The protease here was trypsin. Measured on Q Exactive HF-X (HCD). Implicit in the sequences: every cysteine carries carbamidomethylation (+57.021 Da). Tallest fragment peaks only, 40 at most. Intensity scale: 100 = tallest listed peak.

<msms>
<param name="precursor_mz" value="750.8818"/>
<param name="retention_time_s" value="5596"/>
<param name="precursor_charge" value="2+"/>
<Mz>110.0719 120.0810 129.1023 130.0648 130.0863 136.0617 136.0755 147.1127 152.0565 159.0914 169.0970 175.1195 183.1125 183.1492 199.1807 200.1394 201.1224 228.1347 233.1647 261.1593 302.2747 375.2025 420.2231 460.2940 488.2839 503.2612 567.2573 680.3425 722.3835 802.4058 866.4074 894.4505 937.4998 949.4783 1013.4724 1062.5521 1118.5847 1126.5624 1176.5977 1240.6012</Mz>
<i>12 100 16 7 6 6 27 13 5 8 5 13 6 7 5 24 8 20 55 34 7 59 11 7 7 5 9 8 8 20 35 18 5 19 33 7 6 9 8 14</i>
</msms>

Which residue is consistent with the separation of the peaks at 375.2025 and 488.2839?
The residue matching the gap of 113.0814 is leucine or isoleucine (L/I), residue mass 113.0841.

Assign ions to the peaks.
y1 at 147.1127, y3 at 420.2231, y4 at 567.2573, y5 at 680.3425, y7 at 866.4074, y8 at 1013.4724, y9 at 1126.5624, y10 at 1240.6012, b2 at 261.1593, b3 at 375.2025, b4 at 488.2839, y1-H2O at 129.1023, y1-NH3 at 130.0863, y4-CH4SO at 503.2612, y7-CH4SO at 802.4058, y8-CH4SO at 949.4783, y10-CH4SO at 1176.5977, a2 at 233.1647, a4 at 460.2940, LN-CO internal at 200.1394, LN internal at 228.1347, immonium F at 120.0810, immonium W at 159.0914

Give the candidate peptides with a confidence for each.
FLNLFGEIM[Oxidation]SWK [0.99]

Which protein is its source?
NAD(P)-binding domain-containing protein (Esi_0012_0056, D8LDG8), residues 236 to 247.

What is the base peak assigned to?
Identity of m/z 120.0810: immonium F - the immonium ion of phenylalanine.

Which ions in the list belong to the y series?
y1, y3, y4, y5, y7, y8, y9 and y10.

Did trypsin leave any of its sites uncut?
There are none.